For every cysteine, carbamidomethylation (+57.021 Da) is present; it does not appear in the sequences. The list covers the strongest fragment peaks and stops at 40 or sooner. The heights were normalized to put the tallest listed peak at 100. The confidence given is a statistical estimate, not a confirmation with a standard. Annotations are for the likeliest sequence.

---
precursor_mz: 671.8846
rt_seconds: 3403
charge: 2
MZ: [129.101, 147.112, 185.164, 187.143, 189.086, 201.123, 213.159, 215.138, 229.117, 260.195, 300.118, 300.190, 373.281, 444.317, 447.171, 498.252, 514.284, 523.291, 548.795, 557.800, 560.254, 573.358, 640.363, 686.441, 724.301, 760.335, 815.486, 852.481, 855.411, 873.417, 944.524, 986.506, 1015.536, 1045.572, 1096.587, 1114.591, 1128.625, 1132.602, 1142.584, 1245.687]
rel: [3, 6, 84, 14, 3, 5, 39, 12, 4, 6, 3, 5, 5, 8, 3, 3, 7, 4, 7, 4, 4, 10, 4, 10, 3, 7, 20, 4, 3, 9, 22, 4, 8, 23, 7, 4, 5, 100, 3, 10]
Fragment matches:
ion	m/z
y1-H2O	129.101
y1	147.112
a2	187.143
b2	215.138
y4	498.252
y7	852.481
y8	1015.536
y9	1128.625
Peptide: TLIYQLLTYSK (probable, 90%)
Elemental formula: C64H103N13O18; Mass error: +0.2 ppm; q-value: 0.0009; Source protein: Bromodomain adjacent to zinc finger domain protein 1A (athp-2, Q9N5L9); Protein positions: 655-665; Species: Caenorhabditis elegans; Stretches of unproven order: T1-L2, Q5-L7, T8-S10

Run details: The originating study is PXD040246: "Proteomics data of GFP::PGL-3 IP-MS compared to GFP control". The sample material stems from Caenorhabditis elegans. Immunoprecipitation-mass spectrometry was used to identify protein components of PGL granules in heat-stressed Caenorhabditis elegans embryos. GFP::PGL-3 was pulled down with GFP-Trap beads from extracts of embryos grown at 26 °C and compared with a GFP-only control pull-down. Sample conditions: material: embryos; treatment: heat stress (26 °C); extract: GFP-Trap immunoprecipitation. Cleaved with trypsin. Instrument and fragmentation method: Orbitrap Exploris 480, HCD.